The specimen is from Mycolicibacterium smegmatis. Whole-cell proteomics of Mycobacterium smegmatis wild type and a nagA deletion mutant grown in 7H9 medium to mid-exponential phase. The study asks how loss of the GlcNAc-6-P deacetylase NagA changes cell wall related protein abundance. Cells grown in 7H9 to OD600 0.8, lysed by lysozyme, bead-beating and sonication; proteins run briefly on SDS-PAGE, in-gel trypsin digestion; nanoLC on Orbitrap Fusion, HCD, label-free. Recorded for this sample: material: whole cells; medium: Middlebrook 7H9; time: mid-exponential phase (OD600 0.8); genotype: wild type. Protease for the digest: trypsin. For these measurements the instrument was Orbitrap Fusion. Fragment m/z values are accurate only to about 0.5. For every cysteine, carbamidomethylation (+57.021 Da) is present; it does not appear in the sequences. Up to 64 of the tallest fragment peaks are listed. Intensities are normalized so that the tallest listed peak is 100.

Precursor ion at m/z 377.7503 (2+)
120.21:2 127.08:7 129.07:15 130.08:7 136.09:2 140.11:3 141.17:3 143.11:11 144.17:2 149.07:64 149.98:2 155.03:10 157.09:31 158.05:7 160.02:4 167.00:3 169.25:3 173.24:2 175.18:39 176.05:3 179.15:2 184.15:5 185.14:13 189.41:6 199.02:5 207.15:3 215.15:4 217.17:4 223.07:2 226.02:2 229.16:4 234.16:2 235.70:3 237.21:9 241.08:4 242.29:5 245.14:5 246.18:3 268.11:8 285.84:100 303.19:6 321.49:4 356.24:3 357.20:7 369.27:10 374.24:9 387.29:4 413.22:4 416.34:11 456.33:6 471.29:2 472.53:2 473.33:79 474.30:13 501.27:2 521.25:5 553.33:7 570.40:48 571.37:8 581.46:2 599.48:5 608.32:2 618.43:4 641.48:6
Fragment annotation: 175.18 (y1 +R), 303.19 (y2 +K), 416.34 (y3 +L), 473.33 (y4 +G), 237.21 (y4++), 570.40 (y5 +P), 285.84 (y5++), 641.48 (y6 +A), 185.14 (b2 +LA), 456.33 (y4-NH3), 553.33 (y5-NH3), 157.09 (a2 or y1-H2O), 474.30 (y4 13C), 571.37 (y5 13C)
Proposed peptides:
  LAPGLKR: 99%
Elemental formula: C34H63N11O8
Monoisotopic mass: 753.4861 Da
Precursor mass error: -0.1 ppm
Intensity explained: 57%
Backbone bonds with an ion: 6 of 6
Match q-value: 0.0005
Taxon: Mycolicibacterium smegmatis
Order not shown by the fragments: none